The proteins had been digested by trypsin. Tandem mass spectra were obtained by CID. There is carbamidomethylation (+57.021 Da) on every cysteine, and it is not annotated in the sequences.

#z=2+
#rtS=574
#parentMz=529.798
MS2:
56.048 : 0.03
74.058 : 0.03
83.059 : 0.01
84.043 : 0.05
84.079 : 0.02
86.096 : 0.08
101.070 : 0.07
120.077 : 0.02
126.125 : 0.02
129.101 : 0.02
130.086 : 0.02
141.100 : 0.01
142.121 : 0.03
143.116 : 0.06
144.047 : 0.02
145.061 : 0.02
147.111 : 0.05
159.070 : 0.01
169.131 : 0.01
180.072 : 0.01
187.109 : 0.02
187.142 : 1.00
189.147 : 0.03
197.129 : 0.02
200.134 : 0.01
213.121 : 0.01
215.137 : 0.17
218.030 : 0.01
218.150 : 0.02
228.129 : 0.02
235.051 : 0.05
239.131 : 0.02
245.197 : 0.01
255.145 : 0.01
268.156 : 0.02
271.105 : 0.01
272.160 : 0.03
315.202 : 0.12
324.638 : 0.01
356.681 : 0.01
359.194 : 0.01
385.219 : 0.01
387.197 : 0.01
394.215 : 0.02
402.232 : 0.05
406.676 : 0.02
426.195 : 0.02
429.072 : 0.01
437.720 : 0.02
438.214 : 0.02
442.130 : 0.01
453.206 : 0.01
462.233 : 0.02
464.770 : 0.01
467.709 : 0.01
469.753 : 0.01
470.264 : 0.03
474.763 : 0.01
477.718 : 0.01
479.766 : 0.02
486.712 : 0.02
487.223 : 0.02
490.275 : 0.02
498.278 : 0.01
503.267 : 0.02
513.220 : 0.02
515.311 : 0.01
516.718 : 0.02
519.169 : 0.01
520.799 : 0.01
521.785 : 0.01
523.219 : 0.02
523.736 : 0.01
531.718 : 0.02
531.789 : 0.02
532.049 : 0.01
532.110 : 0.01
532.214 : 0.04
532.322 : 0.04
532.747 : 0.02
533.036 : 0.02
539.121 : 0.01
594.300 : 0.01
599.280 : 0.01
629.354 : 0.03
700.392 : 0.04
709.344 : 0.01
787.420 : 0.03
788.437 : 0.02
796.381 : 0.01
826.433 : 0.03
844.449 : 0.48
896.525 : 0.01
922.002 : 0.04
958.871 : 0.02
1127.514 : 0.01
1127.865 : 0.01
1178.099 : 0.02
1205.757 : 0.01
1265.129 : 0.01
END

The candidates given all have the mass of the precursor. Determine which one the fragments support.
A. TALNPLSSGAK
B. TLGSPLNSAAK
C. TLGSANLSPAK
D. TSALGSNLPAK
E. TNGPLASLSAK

The answer is TLGSANLSPAK, option C. In terms of matched b and y ions, the counts are 2 for A, 9 for B, 13 for C, 4 for D and 2 for E.

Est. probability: 99%
Fragment assignments: a2+ (187.142), y9+ (844.449), b2+ (215.137), y3+ (315.202), imm(L/I) (86.096), y4+ (402.232), y1+ (147.111), y7+ (700.392), y6+ (629.354), b3+ (272.160), y8+ (787.420), y10-H2O++ (470.264), y9-H2O+ (826.433), internal-GS (145.061), y8++ (394.215), imm(K-NH3) (84.079), y2+ (218.150), y1-H2O+ (129.101), y1-NH3+ (130.086), b2-H2O+ (197.129), b4+ (359.194), y8-H2O++ (385.219), precursor-H2O++ (520.799), y5+ (515.311), y5-NH3+ (498.278)